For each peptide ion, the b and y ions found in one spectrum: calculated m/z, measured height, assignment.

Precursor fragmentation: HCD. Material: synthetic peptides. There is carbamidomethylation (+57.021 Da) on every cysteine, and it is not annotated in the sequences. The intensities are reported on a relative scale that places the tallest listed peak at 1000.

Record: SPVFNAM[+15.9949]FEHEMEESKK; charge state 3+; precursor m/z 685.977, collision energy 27
147.113=210 <y1>
185.092=300 <b2>
275.208=30 <y2>
284.160=190 <b3>
362.240=50 <y3>
431.229=60 <b4>
491.282=30 <y4>
509.237=70 <y8++>
588.761=30 <b10++>
616.309=40 <b6>
653.282=30 <b11++>
720.810=130 <y11++>
751.365=50 <y6>
756.329=150 <y12++>
813.350=520 <y13++>
880.408=60 <y7>
886.885=1000 <y14++>
891.361=40 <b15++>
936.419=630 <y15++>
955.408=30 <b16++>
1017.467=100 <y8>
1146.510=40 <y9>
1293.578=30 <y10>

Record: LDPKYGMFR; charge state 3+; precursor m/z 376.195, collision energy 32
175.119=80 <y1>
229.118=110 <b2>
322.187=70 <y2>
401.207=100 <y6++>
449.734=140 <y7++>
453.228=30 <y3>
510.249=340 <y4>
673.313=1000 <y5>
801.408=310 <y6>

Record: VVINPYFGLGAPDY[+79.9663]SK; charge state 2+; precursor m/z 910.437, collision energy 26
147.113=20 <y1>
199.144=560 <b2>
234.145=60 <y2>
312.228=220 <b3>
426.271=260 <b4>
477.174=60 <y3>
523.324=30 <b5>
592.201=20 <y4>
649.279=20 <y11++>
686.387=40 <b6>
689.254=770 <y5>
697.805=810 <y12++>
754.826=370 <y13++>
760.291=160 <y6>
811.369=120 <y14++>
817.313=540 <y7>
833.456=70 <b7>
890.477=50 <b8>
930.397=130 <y8>
987.418=650 <y9>
1003.561=60 <b9>
1060.583=40 <b10>
1131.620=70 <b11>
1134.487=400 <y10>
1297.550=170 <y11>
1394.603=1000 <y12>
1508.646=200 <y13>
1621.730=60 <y14>

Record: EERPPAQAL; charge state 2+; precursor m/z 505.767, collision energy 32
132.102=560 <y1>
203.139=530 <y2>
256.627=20 <b4++>
259.092=20 <b2>
331.198=20 <y3>
340.672=50 <b6++>
404.701=190 <b7++>
415.194=210 <b3>
440.220=130 <b8++>
512.246=40 <b4>
596.340=90 <y6>
680.336=580 <b6>
752.441=100 <y7>
808.395=1000 <b7>
879.432=300 <b8>

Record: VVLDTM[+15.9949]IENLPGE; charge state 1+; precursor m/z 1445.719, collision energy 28
199.144=20 <b2>
302.135=90 <y3>
415.219=40 <y4>
427.255=30 <b4>
528.303=60 <b5>
675.338=290 <b6>
771.388=10 <y7>
788.422=210 <b7>
917.465=170 <b8>
918.424=30 <y8>
1031.508=350 <b9>
1144.592=1000 <b10>